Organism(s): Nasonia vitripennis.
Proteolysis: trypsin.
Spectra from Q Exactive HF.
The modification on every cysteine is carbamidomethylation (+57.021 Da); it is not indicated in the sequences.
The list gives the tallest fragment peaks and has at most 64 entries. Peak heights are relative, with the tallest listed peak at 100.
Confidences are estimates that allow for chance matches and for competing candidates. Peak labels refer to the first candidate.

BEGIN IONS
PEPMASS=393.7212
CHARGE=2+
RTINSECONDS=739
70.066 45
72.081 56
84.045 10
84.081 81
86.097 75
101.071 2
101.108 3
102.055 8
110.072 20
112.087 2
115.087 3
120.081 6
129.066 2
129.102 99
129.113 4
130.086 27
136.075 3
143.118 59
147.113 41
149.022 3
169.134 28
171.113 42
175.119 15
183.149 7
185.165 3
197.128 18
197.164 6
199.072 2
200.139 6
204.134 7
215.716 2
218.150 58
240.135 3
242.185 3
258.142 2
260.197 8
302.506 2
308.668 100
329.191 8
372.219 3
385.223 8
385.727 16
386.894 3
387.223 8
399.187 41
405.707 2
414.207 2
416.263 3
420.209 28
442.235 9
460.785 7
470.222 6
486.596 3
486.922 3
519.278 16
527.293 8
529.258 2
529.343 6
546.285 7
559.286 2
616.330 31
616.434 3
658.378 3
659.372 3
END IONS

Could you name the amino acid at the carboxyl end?
K, that is, lysine.

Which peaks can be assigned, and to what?
147.113  y1
218.150  y2
420.209  y4
519.278  y5
616.330  y6
308.668  y6²⁺
171.113  b2
129.102  y1-H2O
130.086  y1-NH3
200.139  y2-H2O
143.118  a2
169.134  PV-CO internal
197.128  PV internal
399.187  PVSD internal
470.222  PVSDA internal
70.066  P immonium
72.081  V immonium
84.081  K-NH3 immonium
101.108  K immonium

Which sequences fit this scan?
VAPVSDAK
ID confidence: very strong

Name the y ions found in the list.
y1, y2, y4, y5 and y6.

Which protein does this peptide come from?
Calponin-homology (CH) domain-containing protein (A0A7M7QGZ6), residues 465 to 472; number of other genes with the same peptide: 2.

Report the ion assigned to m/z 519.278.
m/z 519.278 is y5: the last 5 residues (VSDAK), charge 1+.

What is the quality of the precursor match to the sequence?
The computed m/z is 393.7214; the error is therefore -0.6 ppm.